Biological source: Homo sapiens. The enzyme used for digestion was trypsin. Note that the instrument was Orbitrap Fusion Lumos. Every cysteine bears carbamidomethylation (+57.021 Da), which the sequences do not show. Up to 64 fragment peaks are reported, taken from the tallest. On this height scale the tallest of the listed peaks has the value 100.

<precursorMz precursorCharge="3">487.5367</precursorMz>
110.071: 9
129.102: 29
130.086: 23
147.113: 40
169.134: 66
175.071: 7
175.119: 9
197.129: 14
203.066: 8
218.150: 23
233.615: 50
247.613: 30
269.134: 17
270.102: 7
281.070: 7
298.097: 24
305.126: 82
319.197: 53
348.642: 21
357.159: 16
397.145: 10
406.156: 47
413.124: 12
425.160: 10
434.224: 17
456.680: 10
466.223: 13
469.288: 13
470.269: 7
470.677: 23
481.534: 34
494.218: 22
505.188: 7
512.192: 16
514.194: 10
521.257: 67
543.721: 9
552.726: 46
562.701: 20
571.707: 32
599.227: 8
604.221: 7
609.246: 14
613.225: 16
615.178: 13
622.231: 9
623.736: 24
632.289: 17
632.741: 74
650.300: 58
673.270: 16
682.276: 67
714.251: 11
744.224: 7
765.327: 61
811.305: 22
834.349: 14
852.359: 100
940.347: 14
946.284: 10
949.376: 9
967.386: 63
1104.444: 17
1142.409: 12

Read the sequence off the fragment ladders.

The precursor, m/z 487.5367 with charge state 3+, has neutral mass 1459.588 Da.

Reading from the C-terminal end, the y series starts at water plus a proton (19.018):
y1 147.113: +128.095 = K
y2 218.150: +71.037 = A
y3 319.197: +101.047 = T
y4 434.224: +115.027 = D
y5 521.257: +87.033 = S
y6 650.300: +129.043 = E
y7 765.327: +115.027 = D
y8 852.359: +87.032 = S
y9 967.386: +115.027 = D
y10 1104.444: +137.058 = H
Remaining mass between the last y ion and MH+: 356.15 = unidentified residues

The b series goes from the N-terminus, and its starting value is a proton (1.007):
b2 197.129: +196.122 = a gap consistent with P + V
b3 357.159: +160.030 = C(+57.02)
b4 494.218: +137.059 = H
b5 609.246: +115.028 = D
b7 811.305: +202.059 = a gap consistent with A + M, or D + S
b8 940.347: +129.042 = E
b10 1142.409: +202.062 = a gap consistent with A + M, or D + S
Step from the last b ion to MH+ less water: 300.18 = unidentified residues

That gives <gap 196.122>CHDSDESDTAK; these steps do not settle the rest.

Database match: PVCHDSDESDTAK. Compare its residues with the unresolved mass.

196.122 = PV (calculated 196.121)
Calculated mass 1459.589 Da; observed 1459.588 Da.

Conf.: secure, 99%
What each peak is: 147.113 (y(1)+), 218.150 (y(2)+), 319.197 (y(3)+), 434.224 (y(4)+), 521.257 (y(5)+), 650.300 (y(6)+), 765.327 (y(7)+), 852.359 (y(8)+), 967.386 (y(9)+), 1104.444 (y(10)+), 552.726 (y(10)++), 632.741 (y(11)++), 682.276 (y(12)++), 197.129 (b(2)+), 357.159 (b(3)+), 494.218 (b(4)+), 247.613 (b(4)++), 609.246 (b(5)+), 305.126 (b(5)++), 348.642 (b(6)++), 811.305 (b(7)+), 406.156 (b(7)++), 940.347 (b(8)+), 470.677 (b(8)++), 514.194 (b(9)++), 1142.409 (b(10)+), 571.707 (b(10)++), 622.231 (b(11)++), 129.102 (y(1)-H2O+), 130.086 (y(1)-NH3+), 632.289 (y(6)-H2O+), 834.349 (y(8)-H2O+), 949.376 (y(9)-H2O+), 543.721 (y(10)-H2O++), 623.736 (y(11)-H2O++), 673.270 (y(12)-H2O++), 505.188 (b(9)-H2O++), 562.701 (b(10)-H2O++), 613.225 (b(11)-H2O++), 169.134 (a(2)+), 466.223 (a(4)+), 481.534 (p-H2O+++), 175.071 (int DS-CO), 203.066 (int DS), 270.102 (int CH-CO), 298.097 (int CH), 413.124 (int CHD), 512.192 (int VCHD), 110.071 (imm H)